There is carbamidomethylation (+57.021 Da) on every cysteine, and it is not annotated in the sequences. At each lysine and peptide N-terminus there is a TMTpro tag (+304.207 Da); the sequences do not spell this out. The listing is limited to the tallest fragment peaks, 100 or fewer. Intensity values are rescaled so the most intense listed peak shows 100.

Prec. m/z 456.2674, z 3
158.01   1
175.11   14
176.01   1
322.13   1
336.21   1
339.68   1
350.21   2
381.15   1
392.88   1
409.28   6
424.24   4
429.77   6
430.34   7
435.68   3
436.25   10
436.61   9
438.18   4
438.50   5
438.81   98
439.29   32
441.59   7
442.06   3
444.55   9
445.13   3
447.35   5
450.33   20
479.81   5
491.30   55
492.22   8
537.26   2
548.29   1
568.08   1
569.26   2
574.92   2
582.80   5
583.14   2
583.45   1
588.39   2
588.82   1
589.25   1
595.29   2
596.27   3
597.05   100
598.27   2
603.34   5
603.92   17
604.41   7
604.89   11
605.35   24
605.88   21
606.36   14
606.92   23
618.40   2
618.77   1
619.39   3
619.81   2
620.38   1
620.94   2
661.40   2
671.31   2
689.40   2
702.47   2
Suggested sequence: GEPTLRPHR (0.98)
Calculated monoisotopic mass: 1365.7802 Da
Precursor error: +0.1 ppm
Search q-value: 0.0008
Source protein: Aminopeptidase N (KY5_2782, A0A291Q7N3)
Location: 485-493
Stretches of unproven order: G1-E2, P3-R6, P7-H8
Ion assignments:
m/z 175.11: y(1)
m/z 409.28: y(3)
m/z 438.81: y(7)²⁺
m/z 491.30: b(2)
m/z 479.81: b(6)²⁺
m/z 597.05: b(8)²⁺
m/z 450.33: parent-H2O³⁺
m/z 492.22: b(2) isotope

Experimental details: This one is from Streptomyces formicae. Sample conditions: material: whole-cell biomass; medium: SFM agar; time: 5 days growth. Digestion enzyme: trypsin. Tandem mass spectra were obtained on Orbitrap Eclipse by means of CID fragmentation. The fragment scans are low resolution (about ±0.5 m/z).